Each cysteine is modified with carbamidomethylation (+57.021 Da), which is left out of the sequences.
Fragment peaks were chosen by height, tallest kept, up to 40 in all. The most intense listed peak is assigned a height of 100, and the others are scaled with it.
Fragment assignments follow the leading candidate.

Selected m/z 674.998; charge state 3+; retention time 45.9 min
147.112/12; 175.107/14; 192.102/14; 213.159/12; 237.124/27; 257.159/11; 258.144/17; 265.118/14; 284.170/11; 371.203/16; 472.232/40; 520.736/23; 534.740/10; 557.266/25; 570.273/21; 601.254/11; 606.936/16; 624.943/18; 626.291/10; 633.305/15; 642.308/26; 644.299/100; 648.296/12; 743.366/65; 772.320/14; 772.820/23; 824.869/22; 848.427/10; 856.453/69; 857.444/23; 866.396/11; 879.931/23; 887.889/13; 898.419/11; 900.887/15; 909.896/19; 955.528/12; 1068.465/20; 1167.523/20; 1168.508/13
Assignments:
- y1, 147.112
- int(LV), 213.159
- a2, 237.124
- b2, 265.118
- y2, 284.170
- y3, 371.203
- b9(2+), 534.740
- y5, 557.266
- y6-H2O, 626.291
- y6, 644.299
- y7, 743.366
- y8, 856.453
- y16(2+), 879.931
- y9, 955.528
- b9, 1068.465
- b10, 1167.523
Rank 1: YTEM[+15.9949]NGDKLVLVSGESHK (99%)
PTMs: oxidation on M4
Molecular formula: C86H139N23O31S
Explained intensity: 52%
Backbone bonds with an ion: 9 of 17
Source protein: Rieske [2Fe-2S] oxygenase (BATR1942_02845, A0ABM5LUR7)
Residues: 284-301
Taxon: Bacillus atrophaeus
Observed mass: 2021.972 Da
Order not shown by the fragments: Y1-T2, E3-L9, G14-E15

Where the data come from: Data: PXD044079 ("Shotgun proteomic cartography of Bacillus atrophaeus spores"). Organism: Bacillus atrophaeus ATCC 9372. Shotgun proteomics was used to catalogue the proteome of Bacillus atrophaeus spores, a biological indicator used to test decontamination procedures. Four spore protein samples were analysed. The sample: strain: ATCC 9372; material: spores; extract: SDS-PAGE single band, trypsin digest. Proteins were cut into peptides with trypsin. MS/MS acquired on Q Exactive HF.